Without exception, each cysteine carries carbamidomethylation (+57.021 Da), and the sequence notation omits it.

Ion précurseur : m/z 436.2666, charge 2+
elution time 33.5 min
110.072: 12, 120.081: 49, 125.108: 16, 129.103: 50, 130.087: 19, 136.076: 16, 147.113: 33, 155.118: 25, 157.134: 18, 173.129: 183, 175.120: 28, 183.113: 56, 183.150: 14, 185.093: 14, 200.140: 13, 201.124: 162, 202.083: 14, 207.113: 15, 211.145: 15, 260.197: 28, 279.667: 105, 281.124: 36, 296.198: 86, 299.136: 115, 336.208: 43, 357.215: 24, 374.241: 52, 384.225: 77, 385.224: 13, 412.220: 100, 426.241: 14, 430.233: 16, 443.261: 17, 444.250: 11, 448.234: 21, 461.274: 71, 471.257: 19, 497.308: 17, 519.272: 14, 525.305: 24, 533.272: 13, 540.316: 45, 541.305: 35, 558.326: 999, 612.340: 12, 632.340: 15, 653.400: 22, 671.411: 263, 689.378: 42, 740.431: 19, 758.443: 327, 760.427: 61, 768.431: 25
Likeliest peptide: LSLPSNLK
Chance of being right: 0.99
Mods: none | Calculated mass: 870.5175 Da | Mass error: +1.4 ppm | Cleavages seen: 7 of 7 | Protein match: Fibulin-7 (FBLN7, Q53RD9) | Residues: 342-349 | Taxon: Homo sapiens | Measured neutral mass: 870.519 Da
Fragment ions: y5 at 558.326, y7 at 758.443, y6 at 671.411, a2 at 173.129, b2 at 201.124, int. PSN at 299.136, y5(2+) at 279.667, int. LPSN at 412.220, b3-H2O at 296.198, y4 at 461.274, b2-H2O at 183.113, y3 at 374.241, y1-H2O at 129.103, y5-H2O at 540.316, y6(2+) at 336.208, int. PSN-H2O at 281.124, y5-NH3 at 541.305, y1 at 147.113, y2 at 260.197, y3-NH3 at 357.215, y6-H2O at 653.400, y1-NH3 at 130.087, y7-H2O at 740.431, y4-H2O at 443.261, int. LP at 211.145, int. SN at 202.083, int. LP-CO at 183.150, int. PS at 185.093, b6 at 612.340, y4-NH3 at 444.250

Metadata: This sample is of Homo sapiens origin. Peptide fragmentation: HCD.